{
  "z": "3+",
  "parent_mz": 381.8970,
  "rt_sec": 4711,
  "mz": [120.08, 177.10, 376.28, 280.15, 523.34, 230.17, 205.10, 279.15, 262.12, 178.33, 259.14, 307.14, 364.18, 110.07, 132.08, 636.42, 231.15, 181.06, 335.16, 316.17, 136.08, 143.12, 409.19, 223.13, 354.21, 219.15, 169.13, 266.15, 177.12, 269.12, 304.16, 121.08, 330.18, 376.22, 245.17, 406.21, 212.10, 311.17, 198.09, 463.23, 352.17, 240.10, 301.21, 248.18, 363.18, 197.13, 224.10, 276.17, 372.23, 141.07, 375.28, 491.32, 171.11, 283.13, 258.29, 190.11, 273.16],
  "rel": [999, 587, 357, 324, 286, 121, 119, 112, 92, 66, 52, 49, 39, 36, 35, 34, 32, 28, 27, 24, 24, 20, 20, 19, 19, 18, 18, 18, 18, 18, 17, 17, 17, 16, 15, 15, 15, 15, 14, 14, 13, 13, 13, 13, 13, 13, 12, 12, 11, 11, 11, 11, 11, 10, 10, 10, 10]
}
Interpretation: GFGFVLFK[TMT6plex]
Reliability: 98%
Backbone bonds with an ion: 6 of 7 | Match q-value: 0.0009
Assigned peaks: imm F 120.08, a2 177.10, y1 376.28, y2 523.34, whole tag 230.17, b2 205.10, b3 262.12, y3 636.42, b4 409.19, internal-GFV 304.16, prec-NH3+++ 376.22

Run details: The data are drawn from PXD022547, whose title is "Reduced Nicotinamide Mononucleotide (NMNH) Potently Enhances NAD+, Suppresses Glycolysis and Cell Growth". The sample was taken from Homo sapiens. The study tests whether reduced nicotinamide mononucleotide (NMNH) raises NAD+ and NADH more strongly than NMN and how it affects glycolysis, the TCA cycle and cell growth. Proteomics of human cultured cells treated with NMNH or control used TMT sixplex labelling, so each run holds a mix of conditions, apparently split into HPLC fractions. The proteins underwent trypsin digestion. How were the spectra acquired? On Orbitrap Fusion Lumos, using HCD.